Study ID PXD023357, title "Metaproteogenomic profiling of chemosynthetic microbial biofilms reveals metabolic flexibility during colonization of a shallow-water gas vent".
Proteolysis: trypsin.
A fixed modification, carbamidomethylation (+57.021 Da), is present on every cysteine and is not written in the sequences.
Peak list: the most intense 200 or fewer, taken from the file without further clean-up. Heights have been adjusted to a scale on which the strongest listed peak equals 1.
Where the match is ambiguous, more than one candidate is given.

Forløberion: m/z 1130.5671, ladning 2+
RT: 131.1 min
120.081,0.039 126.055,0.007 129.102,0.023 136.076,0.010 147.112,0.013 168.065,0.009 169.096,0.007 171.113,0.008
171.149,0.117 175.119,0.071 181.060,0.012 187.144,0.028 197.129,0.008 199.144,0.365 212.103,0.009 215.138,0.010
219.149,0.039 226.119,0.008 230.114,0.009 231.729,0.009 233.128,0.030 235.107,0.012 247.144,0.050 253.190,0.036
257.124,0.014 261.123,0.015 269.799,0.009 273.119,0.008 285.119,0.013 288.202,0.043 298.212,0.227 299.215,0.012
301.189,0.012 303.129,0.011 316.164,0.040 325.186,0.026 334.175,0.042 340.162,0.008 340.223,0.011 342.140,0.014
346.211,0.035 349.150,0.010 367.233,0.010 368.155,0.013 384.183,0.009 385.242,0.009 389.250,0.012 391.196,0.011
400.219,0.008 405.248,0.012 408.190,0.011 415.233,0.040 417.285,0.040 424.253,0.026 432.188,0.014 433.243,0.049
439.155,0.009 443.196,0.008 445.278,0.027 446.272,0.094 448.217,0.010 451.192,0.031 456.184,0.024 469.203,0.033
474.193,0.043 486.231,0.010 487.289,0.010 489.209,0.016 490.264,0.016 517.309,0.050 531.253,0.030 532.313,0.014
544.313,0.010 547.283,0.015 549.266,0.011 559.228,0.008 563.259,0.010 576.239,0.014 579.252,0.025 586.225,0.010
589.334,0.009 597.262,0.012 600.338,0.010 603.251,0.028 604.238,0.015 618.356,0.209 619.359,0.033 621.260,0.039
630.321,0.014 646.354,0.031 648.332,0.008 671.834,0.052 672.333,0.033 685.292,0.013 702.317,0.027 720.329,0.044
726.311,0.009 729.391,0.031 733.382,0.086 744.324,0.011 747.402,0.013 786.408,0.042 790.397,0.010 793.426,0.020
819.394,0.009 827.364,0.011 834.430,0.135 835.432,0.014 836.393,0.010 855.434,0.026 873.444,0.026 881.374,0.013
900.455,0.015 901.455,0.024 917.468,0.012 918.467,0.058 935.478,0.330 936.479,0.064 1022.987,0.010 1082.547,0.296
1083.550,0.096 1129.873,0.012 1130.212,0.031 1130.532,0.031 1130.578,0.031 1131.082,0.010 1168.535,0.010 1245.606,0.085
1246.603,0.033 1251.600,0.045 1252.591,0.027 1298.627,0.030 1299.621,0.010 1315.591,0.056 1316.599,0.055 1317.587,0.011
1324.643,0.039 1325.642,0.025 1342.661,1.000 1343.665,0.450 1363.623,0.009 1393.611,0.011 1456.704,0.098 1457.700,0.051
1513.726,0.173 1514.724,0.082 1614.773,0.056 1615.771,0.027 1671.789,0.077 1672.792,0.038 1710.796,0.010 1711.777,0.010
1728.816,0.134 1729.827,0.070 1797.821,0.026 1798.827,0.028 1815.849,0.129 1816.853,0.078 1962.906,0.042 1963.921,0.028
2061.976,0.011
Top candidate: unassigned